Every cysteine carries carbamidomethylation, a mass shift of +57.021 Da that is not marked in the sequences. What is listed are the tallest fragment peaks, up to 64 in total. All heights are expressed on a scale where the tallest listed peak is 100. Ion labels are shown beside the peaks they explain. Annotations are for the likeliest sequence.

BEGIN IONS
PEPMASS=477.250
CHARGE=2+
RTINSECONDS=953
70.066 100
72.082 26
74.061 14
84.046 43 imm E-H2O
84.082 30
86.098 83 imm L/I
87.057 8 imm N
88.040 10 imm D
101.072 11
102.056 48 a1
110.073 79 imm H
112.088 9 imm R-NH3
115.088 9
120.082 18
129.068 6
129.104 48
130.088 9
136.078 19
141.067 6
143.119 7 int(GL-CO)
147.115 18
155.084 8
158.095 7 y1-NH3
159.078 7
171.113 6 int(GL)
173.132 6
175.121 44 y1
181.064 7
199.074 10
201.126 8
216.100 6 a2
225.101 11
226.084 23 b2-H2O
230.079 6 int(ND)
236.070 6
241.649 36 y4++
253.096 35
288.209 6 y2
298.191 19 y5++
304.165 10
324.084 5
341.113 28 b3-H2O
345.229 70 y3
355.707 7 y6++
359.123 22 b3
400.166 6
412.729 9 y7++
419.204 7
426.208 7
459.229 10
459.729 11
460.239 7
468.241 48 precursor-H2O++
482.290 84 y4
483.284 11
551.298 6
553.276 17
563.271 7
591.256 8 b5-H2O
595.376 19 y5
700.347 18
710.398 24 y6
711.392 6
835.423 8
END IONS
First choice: ENDIHGLR (99%)
PTMs: none
Elemental formula: C39H64N14O14
Monoisotopic mass: 952.4726 Da
Cleavages seen: 7 of 7
Protein match: Keratin, type I cytoskeletal 18 (KRT18, P05783)
Location: 179-186
Species: Homo sapiens
Observed mass: 952.485 Da
Peptide ends: one end was not made by the enzyme
Order taken from the database: none

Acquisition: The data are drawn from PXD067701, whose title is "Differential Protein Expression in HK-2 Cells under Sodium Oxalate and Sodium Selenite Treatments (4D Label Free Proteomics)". organism=Homo sapiens. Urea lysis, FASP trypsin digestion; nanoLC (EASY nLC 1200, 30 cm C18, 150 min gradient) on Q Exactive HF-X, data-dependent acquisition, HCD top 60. Experimental condition: strain: HK-2; material: cells; treatment: sodium oxalate. The protease used was trypsin. Which fragmentation method? HCD.